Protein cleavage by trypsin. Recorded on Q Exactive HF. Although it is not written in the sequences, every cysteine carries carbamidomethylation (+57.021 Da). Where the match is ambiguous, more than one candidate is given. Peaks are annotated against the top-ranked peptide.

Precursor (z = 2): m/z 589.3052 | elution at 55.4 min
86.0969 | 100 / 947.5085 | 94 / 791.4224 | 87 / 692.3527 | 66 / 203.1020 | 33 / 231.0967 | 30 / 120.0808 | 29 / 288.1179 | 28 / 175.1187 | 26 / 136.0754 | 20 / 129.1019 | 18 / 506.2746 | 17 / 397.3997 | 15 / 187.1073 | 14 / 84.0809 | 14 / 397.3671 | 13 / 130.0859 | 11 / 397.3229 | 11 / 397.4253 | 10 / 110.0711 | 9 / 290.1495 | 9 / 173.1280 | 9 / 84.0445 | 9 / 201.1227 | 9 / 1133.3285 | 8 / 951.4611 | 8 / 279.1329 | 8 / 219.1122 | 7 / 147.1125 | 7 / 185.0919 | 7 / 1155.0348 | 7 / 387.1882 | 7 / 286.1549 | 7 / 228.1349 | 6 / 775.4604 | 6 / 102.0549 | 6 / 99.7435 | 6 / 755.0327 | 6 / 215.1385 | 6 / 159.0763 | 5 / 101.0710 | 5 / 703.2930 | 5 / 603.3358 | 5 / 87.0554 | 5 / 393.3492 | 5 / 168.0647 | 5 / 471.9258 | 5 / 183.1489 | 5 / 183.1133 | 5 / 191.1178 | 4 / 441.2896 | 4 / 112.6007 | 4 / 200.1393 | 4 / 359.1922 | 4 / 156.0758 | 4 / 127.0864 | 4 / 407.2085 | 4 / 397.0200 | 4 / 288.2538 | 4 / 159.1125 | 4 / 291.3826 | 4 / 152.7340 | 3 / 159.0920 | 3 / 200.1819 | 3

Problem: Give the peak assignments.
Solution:
175.1187,y1
407.2085,y3
506.2746,y4
692.3527,y5
791.4224,y6
947.5085,y8
231.0967,b2
288.1179,b3
387.1882,b4
203.1020,a2
359.1922,a4
286.1549,int VW
84.0445,E-H2O immonium
102.0549,E immonium
159.0920,W immonium

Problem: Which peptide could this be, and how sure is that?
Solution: TEGVVWVMTR [99%]